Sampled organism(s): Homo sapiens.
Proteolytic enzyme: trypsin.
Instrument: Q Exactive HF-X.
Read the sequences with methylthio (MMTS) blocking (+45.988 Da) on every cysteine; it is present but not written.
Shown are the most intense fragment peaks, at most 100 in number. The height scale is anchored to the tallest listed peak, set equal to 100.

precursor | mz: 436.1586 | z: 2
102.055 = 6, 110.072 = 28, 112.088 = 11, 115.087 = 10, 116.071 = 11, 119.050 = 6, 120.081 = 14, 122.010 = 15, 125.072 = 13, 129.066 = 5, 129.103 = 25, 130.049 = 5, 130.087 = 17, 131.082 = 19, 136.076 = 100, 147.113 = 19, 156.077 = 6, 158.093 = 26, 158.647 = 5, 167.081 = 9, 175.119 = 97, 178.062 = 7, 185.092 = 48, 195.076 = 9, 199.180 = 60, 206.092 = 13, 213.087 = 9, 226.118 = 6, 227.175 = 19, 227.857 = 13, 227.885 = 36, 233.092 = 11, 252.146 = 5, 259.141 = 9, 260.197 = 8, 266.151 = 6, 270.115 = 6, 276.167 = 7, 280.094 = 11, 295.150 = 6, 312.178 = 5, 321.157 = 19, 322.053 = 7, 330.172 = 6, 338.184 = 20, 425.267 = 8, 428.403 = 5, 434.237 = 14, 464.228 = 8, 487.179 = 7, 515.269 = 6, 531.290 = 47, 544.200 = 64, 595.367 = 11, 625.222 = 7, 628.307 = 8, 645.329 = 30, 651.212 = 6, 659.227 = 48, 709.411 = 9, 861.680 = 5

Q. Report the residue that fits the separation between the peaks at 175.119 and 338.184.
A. Observed 163.065, residue mass 163.063, matched to tyrosine (Y).

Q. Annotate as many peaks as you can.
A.
immonium R-NH3	112.088
immonium Y	136.076
y1-NH3	158.093
y1	175.119
a2	185.092
b2-H2O	195.076
b2	213.087
y2-NH3	321.157
int. DGC	322.053
y2	338.184
y3	487.179
y4	544.200
y5	659.227

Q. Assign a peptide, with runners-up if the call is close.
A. {"DPDGCYR": "98%"}

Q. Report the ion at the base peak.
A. At m/z 136.076: immonium Y, corresponding to the immonium ion of tyrosine.

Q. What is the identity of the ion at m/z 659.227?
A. You are looking at y5 at m/z 659.227, which corresponds to the last 5 residues (DGCYR), charge 1+.